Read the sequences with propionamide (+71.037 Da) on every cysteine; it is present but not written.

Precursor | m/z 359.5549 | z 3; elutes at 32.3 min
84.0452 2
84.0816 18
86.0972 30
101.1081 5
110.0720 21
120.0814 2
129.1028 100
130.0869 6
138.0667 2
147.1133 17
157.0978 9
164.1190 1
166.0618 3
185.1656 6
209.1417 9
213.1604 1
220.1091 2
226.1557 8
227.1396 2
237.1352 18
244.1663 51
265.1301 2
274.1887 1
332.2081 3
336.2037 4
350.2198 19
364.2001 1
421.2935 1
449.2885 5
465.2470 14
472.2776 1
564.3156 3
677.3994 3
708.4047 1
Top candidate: GVIVHVIDPK (high, 99%)
Formula: C50H85N13O13
Calculated mass: 1075.6390 Da
Precursor error: +3.6 ppm
Intensity explained: 93%
Protein: Cell migration-inducing and hyaluronan-binding protein (CEMIP, Q8WUJ3)
Protein positions: 188-197
Protein's organism: Homo sapiens
Observed mass: 1075.643 Da
Residues whose order the peaks leave open: G1-V2, I3-V4, H5-V6, I7-D8
Peak annotations: 147.1133 [y1+]; 244.1663 [y2+]; 472.2776 [y4+]; 708.4047 [y6+]; 157.0978 [b2+]; 130.0869 [y1-NH3+]; 226.1557 [y2-H2O+]; 227.1396 [y2-NH3+]; 129.1028 [a2+]; 185.1656 [int VI-CO]; 209.1417 [int VH-CO]; 213.1604 [int VI]; 237.1352 [int VH]; 336.2037 [int VHV]; 350.2198 [int IVH]; 449.2885 [int VIVH]; 465.2470 [int HVID]; 84.0816 [immonium K-NH3]; 86.0972 [immonium L/I]; 101.1081 [immonium K]; 110.0720 [immonium H]

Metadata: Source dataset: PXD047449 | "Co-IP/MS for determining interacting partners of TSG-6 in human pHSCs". The biological source of the sample is Homo sapiens. Recorded for this sample: material: primary hepatic stellate cells; treatment: vehicle (PBS); time: 2 h; extract: anti-His tag co-immunoprecipitation. The peptides come from proteins digested with trypsin. Spectra were recorded on Orbitrap Fusion using HCD fragmentation.